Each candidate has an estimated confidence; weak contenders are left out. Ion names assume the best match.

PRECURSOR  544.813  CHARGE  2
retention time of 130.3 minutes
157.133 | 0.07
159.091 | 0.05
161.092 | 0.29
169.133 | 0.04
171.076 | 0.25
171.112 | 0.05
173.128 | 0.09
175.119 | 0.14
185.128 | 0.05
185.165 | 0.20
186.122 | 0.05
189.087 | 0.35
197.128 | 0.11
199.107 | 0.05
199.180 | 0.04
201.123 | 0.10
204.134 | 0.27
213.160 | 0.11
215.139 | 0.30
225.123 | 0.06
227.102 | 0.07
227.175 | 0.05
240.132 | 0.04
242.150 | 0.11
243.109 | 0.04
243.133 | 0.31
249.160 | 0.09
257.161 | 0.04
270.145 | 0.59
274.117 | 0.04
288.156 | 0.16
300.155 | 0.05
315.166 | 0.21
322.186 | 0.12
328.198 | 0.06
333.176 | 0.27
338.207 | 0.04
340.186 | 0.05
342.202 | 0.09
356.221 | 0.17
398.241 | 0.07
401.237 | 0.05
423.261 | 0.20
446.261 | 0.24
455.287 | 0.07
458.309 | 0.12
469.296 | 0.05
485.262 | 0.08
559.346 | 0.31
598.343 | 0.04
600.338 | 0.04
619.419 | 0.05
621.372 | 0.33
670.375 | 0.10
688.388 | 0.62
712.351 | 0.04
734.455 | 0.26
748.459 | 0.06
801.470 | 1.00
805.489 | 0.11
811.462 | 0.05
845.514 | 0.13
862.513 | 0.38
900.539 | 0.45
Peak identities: 161.09 = a2 | 171.08 = b2-18 | 173.13 = internal TV-28 | 185.17 = internal VL-28 | 186.12 = y2-18 | 189.09 = b2 | 199.18 = internal LL-28 | 201.12 = internal TV | 204.13 = y2 | 213.16 = internal VL | 215.14 = internal LE-28 | 225.12 = internal LE-18 | 227.18 = internal LL | 243.13 = internal LE | 270.15 = b3-18 | 288.16 = b3 | 300.16 = internal LEG | 315.17 = y3-18 | 333.18 = y3 | 342.20 = internal VLE | 401.24 = b4 | 446.26 = y4 | 455.29 = internal VLEL | 485.26 = internal ELLE | 559.35 = y5 | 670.38 = y6-18 | 688.39 = y6 | 801.47 = y7 | 900.54 = y8
Proposed sequence: STVLELLEGK [secure, 99%]
PTMs: none; Chemical formula: C48H85N11O17; Explained intensity: 67%; Backbone bonds with an ion: 7 of 9; Measured neutral mass: 1087.611 Da

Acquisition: Organism of origin: Aquifex aeolicus. Protease: trypsin. MS instrument: Q Exactive | fragmentation: HCD.